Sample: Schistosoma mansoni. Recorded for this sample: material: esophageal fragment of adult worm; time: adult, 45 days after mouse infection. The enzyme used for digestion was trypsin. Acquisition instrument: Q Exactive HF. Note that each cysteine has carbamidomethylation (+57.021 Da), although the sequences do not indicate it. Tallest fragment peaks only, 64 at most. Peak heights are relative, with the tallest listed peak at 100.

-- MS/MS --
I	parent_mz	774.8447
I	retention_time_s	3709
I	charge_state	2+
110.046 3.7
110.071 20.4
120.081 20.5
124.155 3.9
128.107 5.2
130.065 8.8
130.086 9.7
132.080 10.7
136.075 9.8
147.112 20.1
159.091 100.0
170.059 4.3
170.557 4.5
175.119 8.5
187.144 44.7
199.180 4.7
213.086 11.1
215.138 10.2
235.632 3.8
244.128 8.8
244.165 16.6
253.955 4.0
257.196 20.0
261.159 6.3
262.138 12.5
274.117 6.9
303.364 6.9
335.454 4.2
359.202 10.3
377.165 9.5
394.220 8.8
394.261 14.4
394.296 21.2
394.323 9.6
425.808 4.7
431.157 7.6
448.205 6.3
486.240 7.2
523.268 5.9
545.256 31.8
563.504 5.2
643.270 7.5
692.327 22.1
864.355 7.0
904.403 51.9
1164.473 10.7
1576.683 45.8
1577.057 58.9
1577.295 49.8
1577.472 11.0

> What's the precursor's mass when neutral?
That works out to 1547.675 Da: (m/z − 1.00728) × 2.

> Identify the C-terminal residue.
It is lysine (K).

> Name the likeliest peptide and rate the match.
{"TLWEDPDFPAN(+0.98)DK": 0.99}

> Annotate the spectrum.
147.112	y1
262.138	y2
377.165	y3
448.205	y4
545.256	y5
692.327	y6
904.403	y8
215.138	b2
130.086	y1-NH3
244.128	y2-H2O
187.144	a2
213.086	int. DP
431.157	int. WED
643.270	int. PDFPAN(+0.98)
120.081	imm. F
159.091	imm. W

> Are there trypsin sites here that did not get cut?
No site was missed.